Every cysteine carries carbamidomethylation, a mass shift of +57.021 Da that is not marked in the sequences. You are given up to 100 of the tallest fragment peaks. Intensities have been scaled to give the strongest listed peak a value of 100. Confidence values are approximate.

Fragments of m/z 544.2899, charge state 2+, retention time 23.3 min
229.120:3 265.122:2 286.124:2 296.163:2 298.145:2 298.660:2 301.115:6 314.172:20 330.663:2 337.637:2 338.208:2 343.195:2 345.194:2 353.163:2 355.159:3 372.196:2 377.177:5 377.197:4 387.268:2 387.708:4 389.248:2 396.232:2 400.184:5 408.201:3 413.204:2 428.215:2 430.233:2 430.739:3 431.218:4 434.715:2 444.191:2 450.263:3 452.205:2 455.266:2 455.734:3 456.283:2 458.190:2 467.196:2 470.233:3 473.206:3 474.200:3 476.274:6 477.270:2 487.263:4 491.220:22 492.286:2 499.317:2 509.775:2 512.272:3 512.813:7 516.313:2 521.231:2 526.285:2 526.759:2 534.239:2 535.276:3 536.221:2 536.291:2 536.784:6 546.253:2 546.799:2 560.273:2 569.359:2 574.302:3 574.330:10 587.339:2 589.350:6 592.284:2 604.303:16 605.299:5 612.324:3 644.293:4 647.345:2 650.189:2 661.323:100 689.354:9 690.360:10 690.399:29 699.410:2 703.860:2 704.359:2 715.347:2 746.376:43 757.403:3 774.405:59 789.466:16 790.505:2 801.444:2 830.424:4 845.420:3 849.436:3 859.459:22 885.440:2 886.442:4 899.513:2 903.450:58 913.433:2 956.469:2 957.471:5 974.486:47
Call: IAELGLNSDR
ID confidence: near certain, 99%
Mods: none | Calculated monoisotopic mass: 1086.5669 Da | Precursor mass error: -1.6 ppm | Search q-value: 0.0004 | Measured neutral mass: 1086.565 Da | Residues whose order the peaks leave open: S8-R10
Annotation: 377.177 = y3 | 491.220 = y4 | 604.303 = y5 | 661.323 = y6 | 774.405 = y7 | 387.708 = y7^2 | 903.450 = y8 | 974.486 = y9 | 314.172 = b3 | 473.206 = y4-18 | 644.293 = y6-17 | 885.440 = y8-18 | 956.469 = y9-18 | 296.163 = b3-18

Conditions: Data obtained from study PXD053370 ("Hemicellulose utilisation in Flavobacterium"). The sample originates from Flavobacterium sp. F52. Experimental condition: material: whole cells; medium: minimal A medium with glucose. Proteolysis was carried out with trypsin. Instrument | Orbitrap Fusion.